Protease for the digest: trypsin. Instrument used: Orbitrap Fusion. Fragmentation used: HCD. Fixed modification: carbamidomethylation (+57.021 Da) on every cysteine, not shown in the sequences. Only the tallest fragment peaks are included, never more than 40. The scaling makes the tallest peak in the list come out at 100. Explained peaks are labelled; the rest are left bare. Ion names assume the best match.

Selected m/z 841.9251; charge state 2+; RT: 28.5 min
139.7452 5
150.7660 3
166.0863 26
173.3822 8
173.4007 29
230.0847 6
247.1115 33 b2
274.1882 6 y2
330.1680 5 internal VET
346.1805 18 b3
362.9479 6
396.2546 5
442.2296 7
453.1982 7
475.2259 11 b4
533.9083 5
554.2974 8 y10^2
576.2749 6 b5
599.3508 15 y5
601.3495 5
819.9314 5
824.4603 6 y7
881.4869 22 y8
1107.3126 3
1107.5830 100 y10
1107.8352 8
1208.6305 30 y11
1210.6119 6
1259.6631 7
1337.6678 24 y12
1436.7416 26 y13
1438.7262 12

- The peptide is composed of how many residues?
  Its length is 15 residues.

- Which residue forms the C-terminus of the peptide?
  Arginine (R)

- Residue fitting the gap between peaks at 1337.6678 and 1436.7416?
  Observed 99.0738, residue mass 99.0684, matched to valine (V).

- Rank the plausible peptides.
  {"VM(+15.99)VETPEGPQPVEVR": "almost certain"}

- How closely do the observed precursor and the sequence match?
  Referenced to the computed m/z of 841.9245, the error is +0.7 ppm.

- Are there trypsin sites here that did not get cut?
  Zero missed sites.